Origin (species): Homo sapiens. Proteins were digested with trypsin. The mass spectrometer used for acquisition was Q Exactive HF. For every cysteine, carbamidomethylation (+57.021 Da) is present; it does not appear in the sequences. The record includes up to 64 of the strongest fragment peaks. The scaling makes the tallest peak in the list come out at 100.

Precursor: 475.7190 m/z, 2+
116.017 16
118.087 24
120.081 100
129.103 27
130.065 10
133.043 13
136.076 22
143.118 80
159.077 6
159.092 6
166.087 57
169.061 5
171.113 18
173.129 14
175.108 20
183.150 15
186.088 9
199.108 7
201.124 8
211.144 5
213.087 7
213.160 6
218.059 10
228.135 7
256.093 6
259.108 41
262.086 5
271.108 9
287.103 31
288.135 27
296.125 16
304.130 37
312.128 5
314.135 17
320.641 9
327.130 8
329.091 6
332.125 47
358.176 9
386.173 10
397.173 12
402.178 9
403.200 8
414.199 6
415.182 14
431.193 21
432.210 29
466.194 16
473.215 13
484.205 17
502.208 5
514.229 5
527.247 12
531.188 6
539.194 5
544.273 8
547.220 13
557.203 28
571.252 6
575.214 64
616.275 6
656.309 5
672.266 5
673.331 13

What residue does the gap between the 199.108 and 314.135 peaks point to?
The difference is 115.027, which corresponds to aspartate (D), residue mass 115.027.

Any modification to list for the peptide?
Nope.

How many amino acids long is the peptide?
Number of residues: 8.

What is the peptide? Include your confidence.
TPDTCPLF
P(correct): 0.99

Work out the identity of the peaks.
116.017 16 n/a
118.087 24 n/a
120.081 100 F immonium
129.103 27 n/a
130.065 10 n/a
133.043 13 C(cam) immonium
136.076 22 n/a
143.118 80 n/a
159.077 6 n/a
159.092 6 n/a
166.087 57 y1
169.061 5 n/a
171.113 18 a2
173.129 14 n/a
175.108 20 n/a
183.150 15 n/a
186.088 9 n/a
199.108 7 b2
201.124 8 n/a
211.144 5 n/a
213.087 7 n/a
213.160 6 n/a
218.059 10 n/a
228.135 7 n/a
256.093 6 n/a
259.108 41 n/a
262.086 5 n/a
271.108 9 n/a
287.103 31 n/a
288.135 27 n/a
296.125 16 b3-H2O
304.130 37 n/a
312.128 5 n/a
314.135 17 b3
320.641 9 n/a
327.130 8 n/a
329.091 6 n/a
332.125 47 n/a
358.176 9 n/a
386.173 10 n/a
397.173 12 b4-H2O
402.178 9 n/a
403.200 8 n/a
414.199 6 n/a
415.182 14 b4
431.193 21 n/a
432.210 29 n/a
466.194 16 n/a
473.215 13 n/a
484.205 17 n/a
502.208 5 n/a
514.229 5 n/a
527.247 12 n/a
531.188 6 n/a
539.194 5 n/a
544.273 8 n/a
547.220 13 a5
557.203 28 b5-H2O
571.252 6 n/a
575.214 64 b5
616.275 6 n/a
656.309 5 n/a
672.266 5 b6
673.331 13 n/a

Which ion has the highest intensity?
The signal at m/z 120.081 corresponds to F immonium, namely the immonium ion of phenylalanine.